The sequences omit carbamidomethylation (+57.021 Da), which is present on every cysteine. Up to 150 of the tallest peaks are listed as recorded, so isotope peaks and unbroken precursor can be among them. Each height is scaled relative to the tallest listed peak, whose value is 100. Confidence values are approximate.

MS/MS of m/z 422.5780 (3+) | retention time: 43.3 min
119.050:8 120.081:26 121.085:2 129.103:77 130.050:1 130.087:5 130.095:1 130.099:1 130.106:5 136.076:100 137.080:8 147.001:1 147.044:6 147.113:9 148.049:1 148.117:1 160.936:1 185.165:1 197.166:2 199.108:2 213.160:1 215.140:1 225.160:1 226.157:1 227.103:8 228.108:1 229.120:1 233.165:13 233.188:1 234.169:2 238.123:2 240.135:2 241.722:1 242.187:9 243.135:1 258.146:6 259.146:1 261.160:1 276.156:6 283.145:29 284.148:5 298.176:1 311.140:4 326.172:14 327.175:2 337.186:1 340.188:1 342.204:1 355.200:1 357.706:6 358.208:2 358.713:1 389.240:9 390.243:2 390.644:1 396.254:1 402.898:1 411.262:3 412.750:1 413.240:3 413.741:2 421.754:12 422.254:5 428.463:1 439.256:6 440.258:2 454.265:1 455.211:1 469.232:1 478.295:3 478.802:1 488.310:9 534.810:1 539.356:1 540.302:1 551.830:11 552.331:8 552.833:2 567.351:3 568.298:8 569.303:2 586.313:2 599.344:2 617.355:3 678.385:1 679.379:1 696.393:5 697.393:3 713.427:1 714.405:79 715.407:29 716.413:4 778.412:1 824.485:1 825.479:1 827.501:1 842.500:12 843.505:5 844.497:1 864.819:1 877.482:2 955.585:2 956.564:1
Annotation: y1+ 147.113 | y2+ 276.156 | y3+ 389.240 | y4+ 488.310 | y5+ 617.355 | y6+ 714.405 | y6++ 357.706 | y7+ 842.500 | y8+ 955.585 | y8++ 478.295 | y9++ 551.830 | b2+ 311.140 | b6+ 778.412 | b7+ 877.482 | y1-H2O+ 129.103 | y1-NH3+ 130.087 | y2-H2O+ 258.146 | y5-H2O+ 599.344 | y6-H2O+ 696.393 | y7-H2O+ 824.485 | y7-NH3+ 825.479 | y7-H2O++ 412.750 | y7-NH3++ 413.240 | a2+ 283.145 | internal VL-CO 185.165 | internal PE-CO 199.108 | internal VL 213.160 | internal LQ(+0.98)-CO 215.140 | internal KP 226.157 | internal PE 227.103 | internal EV 229.120 | internal FL-CO 233.165 | internal LK 242.187 | internal LQ(+0.98) 243.135 | internal FL 261.160 | internal PEV 326.172 | internal KPE-H2O 337.186 | internal EVL 342.204 | internal KPE 355.200 | internal PEVL 439.256 | internal KPEV 454.265 | internal PEVLQ(+0.98) 568.298 | immonium F 120.081 | immonium Y 136.076 | immonium F M+1 121.085 | immonium Y M+1 137.080 | y1+ M+1 148.117 | internal PE M+1 228.108 | internal FL-CO M+1 234.169 | y2-H2O+ M+1 259.146 | a2+ M+1 284.148 | internal PEV M+1 327.175 | y6++ M+1 358.208 | y6++ M+2 358.713 | y3+ M+1 390.243 | y7-NH3++ M+1 413.741 | internal PEVL M+1 440.258 | y9++ M+1 552.331 | y9++ M+2 552.833 | internal PEVLQ(+0.98) M+1 569.303 | y6-H2O+ M+1 697.393 | y6+ M+1 715.407 | y6+ M+2 716.413 | y7+ M+1 843.505
Candidate: YFLKPEVLQ(+0.98)K
Conf.: 0.99
Next best: nothing close
Mods: deamidation on Q9
Elemental formula: C62H96N12O16
Calculated monoisotopic mass: 1264.7067 Da
Protein match: Neutral cholesterol ester hydrolase 1 (NCEH1, Q6PIU2)
Residues: 168-177
Species: Homo sapiens
Precursor neutral mass: 1264.712 Da
Order taken from the database: none

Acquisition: This sample is of Homo sapiens origin. The digest was prepared with trypsin. The method of fragmentation was HCD.